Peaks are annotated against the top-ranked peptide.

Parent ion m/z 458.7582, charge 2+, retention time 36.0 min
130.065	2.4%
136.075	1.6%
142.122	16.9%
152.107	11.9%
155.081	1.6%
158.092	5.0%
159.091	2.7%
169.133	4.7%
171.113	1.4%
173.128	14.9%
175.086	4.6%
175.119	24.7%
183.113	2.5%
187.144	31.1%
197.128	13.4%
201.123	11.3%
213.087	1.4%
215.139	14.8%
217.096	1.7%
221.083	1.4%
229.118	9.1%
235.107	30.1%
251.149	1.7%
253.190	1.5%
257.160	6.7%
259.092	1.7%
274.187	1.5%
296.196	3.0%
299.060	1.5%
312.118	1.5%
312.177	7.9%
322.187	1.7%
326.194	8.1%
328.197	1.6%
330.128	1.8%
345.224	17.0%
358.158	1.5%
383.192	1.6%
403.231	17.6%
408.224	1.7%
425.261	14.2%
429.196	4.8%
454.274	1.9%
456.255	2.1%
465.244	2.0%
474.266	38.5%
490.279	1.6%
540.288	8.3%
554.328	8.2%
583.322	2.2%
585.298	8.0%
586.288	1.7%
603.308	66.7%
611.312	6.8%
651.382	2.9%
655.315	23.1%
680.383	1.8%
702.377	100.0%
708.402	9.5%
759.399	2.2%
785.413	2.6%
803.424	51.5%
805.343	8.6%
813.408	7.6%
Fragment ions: 175.12 -> y1 +R; 274.19 -> y2 +V; 345.22 -> y3 +A; 474.27 -> y4 +E; 603.31 -> y5 +E; 702.38 -> y6 +V; 803.42 -> y7 +T; 215.14 -> b2 +LT; 158.09 -> y1-NH3; 257.16 -> y2-NH3; 328.20 -> y3-NH3; 456.26 -> y4-H2O; 585.30 -> y5-H2O; 586.29 -> y5-NH3; 785.41 -> y7-H2O; 197.13 -> b2-H2O; 296.20 -> b3-H2O; 187.14 -> a2; 171.11 -> int AV; 173.13 -> int TV-CO; 183.11 -> int TV-H2O; 201.12 -> int TV; 229.12 -> int VE; 259.09 -> int EE; 312.12 -> int EEA-H2O; 330.13 -> int EEA; 358.16 -> int VEE; 429.20 -> int VEEA
Best candidate: LTVEEAVR
Estimated confidence: 0.99
Mods: none
Molecular formula: C39H69N11O14
Matched intensity: 66%
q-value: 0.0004
Precursor neutral mass: 915.502 Da
Order taken from the database: none

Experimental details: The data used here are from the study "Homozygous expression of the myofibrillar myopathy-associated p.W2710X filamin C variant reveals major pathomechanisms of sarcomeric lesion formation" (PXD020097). Species of origin: Mus musculus. The study examines homozygous knock-in mice carrying the myofibrillar myopathy-associated filamin C p.W2711X truncation to uncover mechanisms of sarcomeric lesion formation. Type I and type II fibers were laser-microdissected from soleus muscle of homozygous and wild-type mice and compared by label-free spectral-counting proteomics. Enzyme used for proteolysis: trypsin. Spectrometer: Q Exactive.